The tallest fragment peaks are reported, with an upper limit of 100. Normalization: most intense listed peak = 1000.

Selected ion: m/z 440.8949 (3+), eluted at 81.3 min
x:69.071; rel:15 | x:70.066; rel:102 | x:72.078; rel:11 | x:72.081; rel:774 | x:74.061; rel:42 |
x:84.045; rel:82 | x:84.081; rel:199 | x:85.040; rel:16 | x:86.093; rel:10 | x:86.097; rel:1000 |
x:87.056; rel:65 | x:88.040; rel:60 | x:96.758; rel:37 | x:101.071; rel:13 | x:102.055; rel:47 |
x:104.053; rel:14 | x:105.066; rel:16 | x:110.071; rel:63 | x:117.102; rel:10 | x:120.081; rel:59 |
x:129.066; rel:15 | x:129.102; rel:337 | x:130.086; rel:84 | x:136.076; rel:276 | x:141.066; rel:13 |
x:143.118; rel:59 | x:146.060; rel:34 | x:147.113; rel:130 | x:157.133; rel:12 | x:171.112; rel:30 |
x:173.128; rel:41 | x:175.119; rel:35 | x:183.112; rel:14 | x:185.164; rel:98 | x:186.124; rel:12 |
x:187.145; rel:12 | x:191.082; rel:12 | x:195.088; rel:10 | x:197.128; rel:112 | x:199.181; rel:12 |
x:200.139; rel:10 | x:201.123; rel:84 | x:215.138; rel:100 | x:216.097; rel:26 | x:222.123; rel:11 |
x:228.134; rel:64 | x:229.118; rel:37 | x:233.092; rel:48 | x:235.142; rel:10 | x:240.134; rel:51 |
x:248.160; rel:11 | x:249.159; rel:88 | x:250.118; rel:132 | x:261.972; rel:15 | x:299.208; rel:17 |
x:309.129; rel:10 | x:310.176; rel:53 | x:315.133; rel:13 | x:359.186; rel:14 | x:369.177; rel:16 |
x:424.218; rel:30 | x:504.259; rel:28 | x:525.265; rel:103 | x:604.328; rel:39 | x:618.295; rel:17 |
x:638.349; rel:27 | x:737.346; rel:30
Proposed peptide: NYVAGVVNGHYK
Confidence in the match: 90%
Molecular formula: C60H89N17O17
Intensity explained: 45%
Cleavages seen: 5 of 11
Source protein: Lipoxygenase domain-containing protein (TRIADDRAFT_63720, B3RR87)
Location: 481-492
Neutral mass: 1319.663 Da
Residues the ladder does not order: N1-V6, G9-H10
Peak identities: y1 147.113, y1^2 74.061, y2 310.176, y4 504.259, y5 618.295, y6^2 359.186, y1-H2O 129.102, y1-NH3 130.086, a1 87.056, a2 250.118, internal VAG 228.134, internal NGH 309.129, imm. V 72.081, imm. K-NH3 84.081, imm. H 110.071, imm. Y 136.076

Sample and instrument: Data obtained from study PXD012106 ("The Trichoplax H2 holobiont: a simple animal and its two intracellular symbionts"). This sample is of Trichoplax sp. H2 origin. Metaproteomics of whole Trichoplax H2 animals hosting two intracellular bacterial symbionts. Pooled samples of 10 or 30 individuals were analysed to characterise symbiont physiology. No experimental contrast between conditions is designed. FASP digestion of pooled Trichoplax (10 or 30 animals), 0.8-3 ug peptide, nanoLC 75 cm C18 column with 460 min gradient, Q Exactive Plus. Sample conditions: material: whole animals. enzyme=trypsin. The fragmentation method was HCD.